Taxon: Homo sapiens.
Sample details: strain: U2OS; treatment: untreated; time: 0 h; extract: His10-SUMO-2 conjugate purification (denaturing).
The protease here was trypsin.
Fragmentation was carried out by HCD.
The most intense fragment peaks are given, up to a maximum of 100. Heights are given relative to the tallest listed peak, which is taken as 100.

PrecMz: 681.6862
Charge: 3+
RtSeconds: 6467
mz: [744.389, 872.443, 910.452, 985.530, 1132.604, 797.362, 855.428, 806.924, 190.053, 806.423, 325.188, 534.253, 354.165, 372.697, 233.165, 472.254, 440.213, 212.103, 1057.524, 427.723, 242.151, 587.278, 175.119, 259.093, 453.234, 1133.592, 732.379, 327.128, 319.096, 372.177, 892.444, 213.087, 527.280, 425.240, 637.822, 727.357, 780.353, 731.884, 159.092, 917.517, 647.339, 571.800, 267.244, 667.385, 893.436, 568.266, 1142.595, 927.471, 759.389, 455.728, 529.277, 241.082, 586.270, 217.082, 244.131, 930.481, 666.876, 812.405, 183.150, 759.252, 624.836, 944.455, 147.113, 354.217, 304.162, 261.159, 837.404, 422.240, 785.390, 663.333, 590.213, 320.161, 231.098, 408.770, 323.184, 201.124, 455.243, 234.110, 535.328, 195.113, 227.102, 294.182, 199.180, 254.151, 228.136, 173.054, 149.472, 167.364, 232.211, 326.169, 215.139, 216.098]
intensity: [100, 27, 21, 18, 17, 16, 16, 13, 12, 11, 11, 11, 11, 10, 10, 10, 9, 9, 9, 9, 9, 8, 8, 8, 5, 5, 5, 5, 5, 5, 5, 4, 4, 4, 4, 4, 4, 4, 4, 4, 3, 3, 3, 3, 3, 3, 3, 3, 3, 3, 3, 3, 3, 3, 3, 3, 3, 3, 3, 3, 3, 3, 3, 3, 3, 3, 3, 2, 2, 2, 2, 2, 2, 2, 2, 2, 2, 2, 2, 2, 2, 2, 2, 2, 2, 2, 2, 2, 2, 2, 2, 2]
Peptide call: EELVDPNIFIQPITEER at M+1, probability 90%
Mods: none; Elemental formula: C91H144N22O31; Calculated mass: 2041.0368 Da; Bond coverage: 12 of 16; Protein match: Chromodomain-helicase-DNA-binding protein 9 (CHD9, Q3L8U1); Protein positions: 1904-1920; Organism: Homo sapiens; Residues the ladder does not order: V4-D5, P6-N7, T14-E15
Marked peaks: 175.119 (y1) | 304.162 (y2) | 534.253 (y4) | 647.339 (y5) | 744.389 (y6) | 372.697 (y6(2+)) | 872.443 (y7) | 985.530 (y8) | 1132.604 (y9) | 259.093 (b2) | 372.177 (b3) | 586.270 (b5) | 797.362 (b7) | 910.452 (b8) | 1057.524 (b9) | 727.357 (y6-NH3) | 855.428 (y7-NH3) | 427.723 (y7-H2O(2+)) | 241.082 (b2-H2O) | 354.165 (b3-H2O) | 453.234 (b4-H2O) | 568.266 (b5-H2O) | 892.444 (b8-H2O) | 231.098 (a2) | 212.103 (int(PN)) | 213.087 (int(DP)) | 215.139 (int(IT)) | 228.136 (int(NI)) | 233.165 (int(IF-CO)) | 242.151 (int(IQ)) | 261.159 (int(IF)) | 325.188 (int(PNI)) | 327.128 (int(DPN)) | 425.240 (int(LVDP)) | 440.213 (int(DPNI)) | 472.254 (int(PNIF)) | 587.278 (b5 M+1)